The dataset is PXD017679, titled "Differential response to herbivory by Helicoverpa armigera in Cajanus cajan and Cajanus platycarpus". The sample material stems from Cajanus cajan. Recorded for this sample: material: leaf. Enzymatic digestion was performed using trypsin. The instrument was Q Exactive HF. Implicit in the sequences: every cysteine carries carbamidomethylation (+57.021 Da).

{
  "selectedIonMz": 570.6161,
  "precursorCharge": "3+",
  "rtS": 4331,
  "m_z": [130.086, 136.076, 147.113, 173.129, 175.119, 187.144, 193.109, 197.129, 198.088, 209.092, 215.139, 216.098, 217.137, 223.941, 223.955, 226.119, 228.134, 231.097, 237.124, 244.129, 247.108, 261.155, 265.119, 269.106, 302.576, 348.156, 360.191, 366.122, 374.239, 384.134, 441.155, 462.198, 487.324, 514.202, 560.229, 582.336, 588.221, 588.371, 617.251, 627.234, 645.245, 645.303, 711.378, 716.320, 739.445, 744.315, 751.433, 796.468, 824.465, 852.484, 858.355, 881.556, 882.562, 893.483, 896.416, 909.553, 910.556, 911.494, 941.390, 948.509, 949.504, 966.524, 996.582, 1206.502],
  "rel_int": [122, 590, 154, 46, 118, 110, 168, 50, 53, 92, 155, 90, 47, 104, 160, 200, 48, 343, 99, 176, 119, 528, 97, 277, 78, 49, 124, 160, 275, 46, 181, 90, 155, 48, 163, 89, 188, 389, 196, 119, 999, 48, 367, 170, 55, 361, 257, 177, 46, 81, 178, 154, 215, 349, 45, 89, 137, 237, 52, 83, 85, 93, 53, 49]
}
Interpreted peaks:
645.245 b6+
136.076 immonium Y
261.155 y2+
588.371 y5+
744.315 b7+
269.106 b2+
374.239 y3+
751.433 y6+
617.251 a6+
588.221 b5+
441.155 b4+
858.355 b8+
244.129 y2-NH3+
716.320 a7+
560.229 a5+
366.122 b3-H2O+
215.139 internal TL
487.324 y4+
147.113 y1+
130.086 y1-NH3+
247.108 internal TY-H2O
627.234 b6-H2O+
187.144 internal TL-CO
237.124 internal TY-CO
265.119 internal TY
966.524 y8+
216.098 internal NT
949.504 y8-NH3+
948.509 y8-H2O+
852.484 y7+
198.088 internal NT-H2O
941.390 b9-H2O+
197.129 internal TL-H2O
228.134 internal IN
384.134 b3+
Ranked matches:
  HMDGFGVNTYTLINK [0.99]
PTMs: none; Calculated monoisotopic mass: 1708.8243 Da; Precursor mass error: +1.3 ppm; Observed mass: 1708.826 Da; Order taken from the database: H1-M2